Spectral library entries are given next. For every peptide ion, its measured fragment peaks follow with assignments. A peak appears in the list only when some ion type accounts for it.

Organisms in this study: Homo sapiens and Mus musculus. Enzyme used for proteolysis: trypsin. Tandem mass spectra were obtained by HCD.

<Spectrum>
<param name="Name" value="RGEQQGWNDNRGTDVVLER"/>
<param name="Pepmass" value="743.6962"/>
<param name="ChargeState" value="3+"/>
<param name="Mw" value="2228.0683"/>
<mz_array>175.119 304.162 571.299 579.814 615.381 671.311 737.692 738.020 799.336 807.855 815.897 842.385 857.389 888.478 906.924 956.437 963.461 1027.987 1028.473 1036.987 1071.461</mz_array>
<intensity_array>343 47 54 1000 250 80 163 826 59 510 62 52 114 134 167 53 146 333 237 146 614</intensity_array>
<annotation>"y1" "y2" "y10-NH3^2" "y10^2" "y5" "b11^2" "prec-H2O^3" "prec-NH3^3" "b14-NH3^2" "b14^2" "y14^2" "b7" "b15^2" "y8" "b16^2" "b8" "b17^2" "b18^2" "y18-NH3^2" "y18^2" "b9"</annotation>
</Spectrum>
Estimated probability: 99%

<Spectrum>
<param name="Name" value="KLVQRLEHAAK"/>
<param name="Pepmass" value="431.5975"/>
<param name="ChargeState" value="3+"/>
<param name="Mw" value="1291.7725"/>
<mz_array>110.071 129.102 130.086 147.112 218.151 289.188 425.922 476.777 494.289 502.805 517.796 526.303 529.811 538.321 573.841 582.846 850.509</mz_array>
<intensity_array>253 983 312 452 217 70 440 68 201 208 81 723 91 214 227 1000 69</intensity_array>
<annotation>"H immonium" "y1-H2O" "y1-NH3" "y1" "y2" "y3" "prec-NH3^3" "y8^2" "b8-NH3^2" "b8^2" "y9-NH3^2" "y9^2" "b9-NH3^2" "b9^2" "b10^2" "y10^2" "b7-NH3"</annotation>
</Spectrum>
Estimated probability: 99%

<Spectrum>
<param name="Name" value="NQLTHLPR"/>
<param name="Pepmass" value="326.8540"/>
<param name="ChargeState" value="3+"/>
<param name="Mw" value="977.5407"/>
<mz_array>110.071 175.120 239.114 261.661 272.171 303.179 312.184 368.729 385.255 424.248 522.316 623.358</mz_array>
<intensity_array>271 167 175 545 583 70 1000 73 536 139 185 105</intensity_array>
<annotation>"H immonium" "y1" "internal-TH" "y4^2" "y2" "y5-H2O^2" "y5^2" "y6^2" "y3" "y7-NH3^2" "y4" "y5"</annotation>
</Spectrum>
Estimated probability: 99%

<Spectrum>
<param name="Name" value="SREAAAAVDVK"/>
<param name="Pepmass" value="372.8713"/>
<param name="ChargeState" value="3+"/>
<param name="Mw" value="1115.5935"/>
<mz_array>115.087 129.102 130.086 143.082 143.118 147.113 171.113 246.182 286.138 361.208 416.225 444.220 460.277 487.261 515.257 531.319 558.297 586.295 602.355 657.331</mz_array>
<intensity_array>230 971 358 221 186 795 212 824 283 451 208 714 375 445 1000 779 186 666 342 259</intensity_array>
<annotation>"internal-AA-CO" "y1-H2O" "y1-NH3" "internal-AA" "internal-AV-CO" "y1" "internal-AV" "y2" "internal-AVD" "y3" "a4" "b4" "y4" "a5" "b5" "y5" "a6" "b6" "y6" "b7"</annotation>
</Spectrum>
Estimated probability: 99%